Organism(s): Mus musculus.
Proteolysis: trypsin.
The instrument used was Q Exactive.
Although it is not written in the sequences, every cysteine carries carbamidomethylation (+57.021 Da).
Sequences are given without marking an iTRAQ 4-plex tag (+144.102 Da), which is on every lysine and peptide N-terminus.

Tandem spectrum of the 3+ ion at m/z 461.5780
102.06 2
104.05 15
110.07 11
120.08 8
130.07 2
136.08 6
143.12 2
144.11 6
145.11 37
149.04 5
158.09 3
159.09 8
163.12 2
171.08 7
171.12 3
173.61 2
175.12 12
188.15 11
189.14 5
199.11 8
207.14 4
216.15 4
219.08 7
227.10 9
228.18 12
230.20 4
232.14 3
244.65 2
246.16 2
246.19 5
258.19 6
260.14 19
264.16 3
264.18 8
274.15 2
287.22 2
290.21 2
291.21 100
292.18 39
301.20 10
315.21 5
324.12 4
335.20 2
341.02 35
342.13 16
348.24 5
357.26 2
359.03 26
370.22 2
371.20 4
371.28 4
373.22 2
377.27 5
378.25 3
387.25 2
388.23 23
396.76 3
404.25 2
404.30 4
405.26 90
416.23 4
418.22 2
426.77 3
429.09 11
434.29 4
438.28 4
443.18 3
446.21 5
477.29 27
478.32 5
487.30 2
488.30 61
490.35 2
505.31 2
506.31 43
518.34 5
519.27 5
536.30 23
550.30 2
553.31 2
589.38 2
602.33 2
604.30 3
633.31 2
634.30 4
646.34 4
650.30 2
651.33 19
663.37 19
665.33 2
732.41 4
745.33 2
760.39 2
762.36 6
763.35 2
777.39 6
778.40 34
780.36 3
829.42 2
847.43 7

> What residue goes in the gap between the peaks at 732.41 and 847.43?
Taking the difference yields 115.02, in agreement with aspartate (D), residue mass 115.03.

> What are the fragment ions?
102.06,imm. E
104.05,imm. M
120.08,imm. F
145.11,whole tag
199.11,int(TP)
227.10,int(PE)
264.18,a1
291.21,y1
292.18,b1
324.12,int(PED-H2O)
342.13,int(PED)
377.27,a2
387.25,y2-H2O
388.23,y2-NH3
405.26,b2
443.18,int(TPED)
478.32,a3
488.30,b3-H2O
506.31,b3
519.27,y3-NH3
536.30,y3
633.31,y4-H2O
634.30,y4-NH3
651.33,y4
732.41,b5
762.36,y5-H2O
780.36,y5
829.42,b6-H2O
847.43,b6

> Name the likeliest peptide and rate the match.
1. FITPEDMNK - 99%

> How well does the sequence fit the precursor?
A theoretical m/z of 461.5791 puts the error at -2.4 ppm.

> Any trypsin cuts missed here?
No missed sites.